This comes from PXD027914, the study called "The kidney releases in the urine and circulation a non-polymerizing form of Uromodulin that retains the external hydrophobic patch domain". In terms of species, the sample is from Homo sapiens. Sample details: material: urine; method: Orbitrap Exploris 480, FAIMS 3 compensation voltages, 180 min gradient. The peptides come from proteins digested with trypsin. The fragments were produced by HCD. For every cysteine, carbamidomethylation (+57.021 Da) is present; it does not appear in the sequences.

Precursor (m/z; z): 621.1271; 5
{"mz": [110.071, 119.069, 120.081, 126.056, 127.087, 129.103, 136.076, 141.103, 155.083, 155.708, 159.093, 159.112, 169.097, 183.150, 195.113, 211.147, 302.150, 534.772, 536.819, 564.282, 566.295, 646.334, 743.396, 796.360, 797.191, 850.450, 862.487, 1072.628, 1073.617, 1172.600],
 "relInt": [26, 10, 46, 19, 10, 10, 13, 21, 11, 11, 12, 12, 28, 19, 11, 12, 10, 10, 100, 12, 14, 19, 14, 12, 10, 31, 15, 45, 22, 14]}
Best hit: GPYPPGPLAPPQPFGPGFVPPPPPPPYGPGR 60%; or something unlisted 40%
What each peak is:
120.081	F immonium
850.450	b9
646.334	y6
1172.600	b12
566.295	y11^2
743.396	y7
136.076	Y immonium
155.083	b2
302.150	int PFG
127.087	a2